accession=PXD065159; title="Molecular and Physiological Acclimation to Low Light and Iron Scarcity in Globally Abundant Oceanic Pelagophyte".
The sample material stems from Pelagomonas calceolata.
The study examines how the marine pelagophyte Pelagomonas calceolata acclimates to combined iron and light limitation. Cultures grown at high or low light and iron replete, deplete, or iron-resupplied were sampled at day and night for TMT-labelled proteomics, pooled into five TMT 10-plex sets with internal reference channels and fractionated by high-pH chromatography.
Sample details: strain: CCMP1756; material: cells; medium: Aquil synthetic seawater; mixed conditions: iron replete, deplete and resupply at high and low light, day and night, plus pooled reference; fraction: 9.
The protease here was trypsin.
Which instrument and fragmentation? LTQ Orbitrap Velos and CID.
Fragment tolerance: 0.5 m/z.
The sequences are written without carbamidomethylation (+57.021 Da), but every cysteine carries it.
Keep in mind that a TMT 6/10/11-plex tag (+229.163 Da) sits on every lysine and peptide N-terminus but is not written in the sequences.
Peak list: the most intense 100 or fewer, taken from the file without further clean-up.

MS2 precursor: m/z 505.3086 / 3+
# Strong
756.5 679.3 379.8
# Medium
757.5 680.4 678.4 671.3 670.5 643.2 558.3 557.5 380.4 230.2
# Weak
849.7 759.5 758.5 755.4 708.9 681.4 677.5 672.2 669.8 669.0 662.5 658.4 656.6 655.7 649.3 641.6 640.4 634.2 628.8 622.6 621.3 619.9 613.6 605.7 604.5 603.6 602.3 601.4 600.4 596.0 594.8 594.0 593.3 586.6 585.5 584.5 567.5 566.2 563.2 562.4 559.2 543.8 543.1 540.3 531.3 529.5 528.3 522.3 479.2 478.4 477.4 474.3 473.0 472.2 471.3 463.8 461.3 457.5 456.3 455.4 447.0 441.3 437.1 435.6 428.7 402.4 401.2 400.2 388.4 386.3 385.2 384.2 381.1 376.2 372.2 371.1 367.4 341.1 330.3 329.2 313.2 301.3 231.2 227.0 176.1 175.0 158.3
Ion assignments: 175.0 = y1 +R, 401.2 = y3 +PE, 379.8 = y4 2+ +K, 522.3 = y7 2+ +GID, 593.3 = y9 2+ +AA, 329.2 = b1 +V, 400.2 = b2 +A, 471.3 = b3 +A, 528.3 = b4 +G, 756.5 = b6 +ID, 557.5 = b7 2+ +K, 670.5 = b9 2+ +PE, 384.2 = y3-NH3, 301.3 = a1, 385.2 = y3-NH3 M+1, 402.4 = y3 M+1, 757.5 = b6 M+1
Proposed peptide: VAAGIDKPER, very strong, 99%
Modified residues: only the fixed ones
Monoisotopic mass: 1512.9030 Da
Precursor error: +0.7 ppm
Share of listed intensity explained: 46%
Cleavages seen: 7 of 9
Source protein: enoyl-CoA hydratase (PECAL_3P01860, A0A8J2SHD3)
Position in protein: 466-475
Species: Pelagomonas calceolata
Residues whose order the peaks leave open: I5-D6, P8-E9